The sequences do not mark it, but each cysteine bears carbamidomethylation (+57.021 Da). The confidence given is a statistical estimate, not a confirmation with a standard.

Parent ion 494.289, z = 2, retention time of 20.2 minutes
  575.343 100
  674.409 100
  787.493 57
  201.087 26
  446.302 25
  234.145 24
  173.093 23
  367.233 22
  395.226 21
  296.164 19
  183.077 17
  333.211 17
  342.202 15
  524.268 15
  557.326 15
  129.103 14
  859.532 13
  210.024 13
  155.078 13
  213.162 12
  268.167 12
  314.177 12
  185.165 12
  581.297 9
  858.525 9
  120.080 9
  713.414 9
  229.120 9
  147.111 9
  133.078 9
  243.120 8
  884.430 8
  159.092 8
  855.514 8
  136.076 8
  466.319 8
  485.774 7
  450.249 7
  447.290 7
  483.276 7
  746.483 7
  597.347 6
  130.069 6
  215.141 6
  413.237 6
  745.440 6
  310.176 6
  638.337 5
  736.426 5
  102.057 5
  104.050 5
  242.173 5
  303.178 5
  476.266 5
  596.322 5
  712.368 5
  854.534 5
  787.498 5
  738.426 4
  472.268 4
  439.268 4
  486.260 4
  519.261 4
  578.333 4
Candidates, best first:
1. EALVELVSK (prob. 0.99)
Modified residues: none; Elemental formula: C44H78N10O15; Bond coverage: 8 of 8; Observed mass: 986.563 Da; Residues the ladder does not order: none
What each peak is:
- a1, 102.057
- y1-18, 129.103
- y1, 147.111
- a2, 173.093
- b2-18, 183.077
- internal LV-28, 185.165
- b2, 201.087
- internal LV, 213.162
- y4-17(2+), 215.141
- internal VE, 229.120
- y2, 234.145
- b3-18, 296.164
- b3, 314.177
- y3, 333.211
- internal LVE, 342.202
- b4-18, 395.226
- b4, 413.237
- y4, 446.302
- precursor-17(2+), 485.774
- b5-18, 524.268
- y5-18, 557.326
- y5, 575.343
- y6, 674.409
- b7-18, 736.426
- y7, 787.493
- y8, 858.525

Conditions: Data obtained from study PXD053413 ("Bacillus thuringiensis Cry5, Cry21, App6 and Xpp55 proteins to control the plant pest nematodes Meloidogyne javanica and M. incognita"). Sample species: Bacillus thuringiensis. Proteins were proteolysed with trypsin. Instrument of acquisition: TripleTOF 6600.